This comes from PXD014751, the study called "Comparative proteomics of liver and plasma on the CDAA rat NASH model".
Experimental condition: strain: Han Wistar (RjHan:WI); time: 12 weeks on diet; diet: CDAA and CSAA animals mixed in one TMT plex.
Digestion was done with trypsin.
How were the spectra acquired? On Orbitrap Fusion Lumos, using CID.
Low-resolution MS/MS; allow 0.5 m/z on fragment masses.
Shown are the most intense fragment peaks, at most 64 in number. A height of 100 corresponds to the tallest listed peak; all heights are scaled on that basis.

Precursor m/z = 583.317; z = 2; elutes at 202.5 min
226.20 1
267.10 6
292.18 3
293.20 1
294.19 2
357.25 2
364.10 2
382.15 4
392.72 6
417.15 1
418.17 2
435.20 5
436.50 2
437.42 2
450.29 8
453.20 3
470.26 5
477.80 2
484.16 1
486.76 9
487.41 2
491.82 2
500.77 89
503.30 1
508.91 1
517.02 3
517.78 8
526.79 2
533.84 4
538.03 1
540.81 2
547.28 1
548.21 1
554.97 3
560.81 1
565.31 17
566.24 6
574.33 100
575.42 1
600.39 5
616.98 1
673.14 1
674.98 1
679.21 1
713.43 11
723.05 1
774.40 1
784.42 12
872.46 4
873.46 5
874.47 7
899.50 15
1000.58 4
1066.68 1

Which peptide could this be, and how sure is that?
[+229.1629]-GAEILADTF
Chance of being right: 0.99
Alternative assignments: none

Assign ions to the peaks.
- 574.33: precursor-H2O++
- 899.50: b7+
- 784.42: b6+
- 713.43: b5+
- 267.10: y2+
- 470.26: b3-NH3+
- 600.39: b4+
- 435.20: y4-H2O+
- 1000.58: b8+
- 382.15: y3+
- 453.20: y4+
- 487.41: b3+

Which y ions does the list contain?
y2, y3 and y4.

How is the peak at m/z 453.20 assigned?
That's y4+ at m/z 453.20, in other words the last 4 residues (ADTF), charge 1+.